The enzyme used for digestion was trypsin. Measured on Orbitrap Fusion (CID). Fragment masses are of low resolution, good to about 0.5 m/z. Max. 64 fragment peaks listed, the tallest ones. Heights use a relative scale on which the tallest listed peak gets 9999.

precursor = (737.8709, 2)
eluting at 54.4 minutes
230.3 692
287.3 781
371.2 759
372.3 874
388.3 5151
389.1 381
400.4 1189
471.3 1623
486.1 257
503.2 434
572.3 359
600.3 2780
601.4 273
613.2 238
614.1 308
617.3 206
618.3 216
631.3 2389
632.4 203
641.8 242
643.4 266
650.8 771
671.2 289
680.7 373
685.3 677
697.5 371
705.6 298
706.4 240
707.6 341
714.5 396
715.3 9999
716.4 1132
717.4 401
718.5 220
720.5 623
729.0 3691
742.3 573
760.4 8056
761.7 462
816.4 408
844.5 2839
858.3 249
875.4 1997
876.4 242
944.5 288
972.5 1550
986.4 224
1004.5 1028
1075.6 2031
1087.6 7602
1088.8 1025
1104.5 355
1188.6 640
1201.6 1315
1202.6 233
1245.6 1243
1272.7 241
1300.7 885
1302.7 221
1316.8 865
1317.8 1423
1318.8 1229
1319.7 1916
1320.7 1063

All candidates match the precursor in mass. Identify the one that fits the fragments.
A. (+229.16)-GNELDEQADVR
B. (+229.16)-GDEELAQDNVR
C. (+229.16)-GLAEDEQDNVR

Candidate C: (+229.16)-GLAEDEQDNVR. Matches (b and y ions) = 7 for A, 11 for B and 18 for C.

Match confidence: confident, 99%
Identified fragments:
715.3 → b5
760.4 → y6
1087.6 → b8
388.3 → y3
729.0 → p-H2O++
844.5 → b6
600.3 → b4
631.3 → y5
1075.6 → y9
875.4 → y7
471.3 → b3
972.5 → b7
1201.6 → b9
400.4 → b2
716.4 → b5 13C
1004.5 → y8
1300.7 → b10
372.3 → a2
287.3 → b1
371.2 → y3-NH3
1188.6 → y10
742.3 → y6-H2O
503.2 → y4
389.1 → y3 13C
697.5 → b5-H2O
944.5 → a7
601.4 → b4 13C
876.4 → y7 13C
1272.7 → a10
1202.6 → b9 13C
986.4 → y8-H2O
632.4 → y5 13C